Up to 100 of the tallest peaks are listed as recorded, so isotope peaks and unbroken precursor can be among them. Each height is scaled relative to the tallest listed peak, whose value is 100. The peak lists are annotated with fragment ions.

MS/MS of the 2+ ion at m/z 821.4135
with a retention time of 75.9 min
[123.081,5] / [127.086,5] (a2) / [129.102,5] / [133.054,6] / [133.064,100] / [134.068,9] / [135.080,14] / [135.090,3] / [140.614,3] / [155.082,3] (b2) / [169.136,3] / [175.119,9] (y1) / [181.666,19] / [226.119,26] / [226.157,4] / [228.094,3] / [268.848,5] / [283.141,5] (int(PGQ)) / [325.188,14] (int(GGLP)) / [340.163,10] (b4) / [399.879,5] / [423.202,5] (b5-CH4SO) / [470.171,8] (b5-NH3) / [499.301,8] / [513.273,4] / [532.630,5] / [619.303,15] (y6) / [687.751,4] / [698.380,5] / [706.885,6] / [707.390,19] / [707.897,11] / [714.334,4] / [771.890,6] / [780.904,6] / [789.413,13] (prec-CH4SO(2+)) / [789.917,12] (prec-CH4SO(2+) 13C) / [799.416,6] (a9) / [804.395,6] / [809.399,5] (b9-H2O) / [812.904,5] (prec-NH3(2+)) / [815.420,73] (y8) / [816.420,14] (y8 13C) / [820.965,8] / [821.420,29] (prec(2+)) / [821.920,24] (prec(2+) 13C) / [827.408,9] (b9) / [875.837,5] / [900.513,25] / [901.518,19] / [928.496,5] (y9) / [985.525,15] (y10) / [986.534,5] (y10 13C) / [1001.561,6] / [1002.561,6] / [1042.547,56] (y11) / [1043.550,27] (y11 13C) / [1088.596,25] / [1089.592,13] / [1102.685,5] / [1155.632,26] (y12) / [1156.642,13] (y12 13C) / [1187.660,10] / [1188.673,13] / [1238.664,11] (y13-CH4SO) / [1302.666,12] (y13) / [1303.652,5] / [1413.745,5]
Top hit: GPGQM(ox)LGGLPVGQMGAR - 99%
Mods: oxidation on M5 | Theoretical neutral mass: 1640.8127 Da | Share of listed intensity explained: 50% | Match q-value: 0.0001 | From protein: PPE family protein PPE18 (PPE18, L7N675) | Location: 350-366 | Organism: Mycobacterium tuberculosis | Observed mass: 1640.812 Da | Order not shown by the fragments: G1-P2, G3-Q4, P10-V11, G12-A16

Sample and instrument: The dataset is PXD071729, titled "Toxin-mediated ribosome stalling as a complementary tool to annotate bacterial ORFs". Source species: Mycobacterium tuberculosis H37Rv. The digest was prepared with trypsin. Run on Orbitrap Eclipse.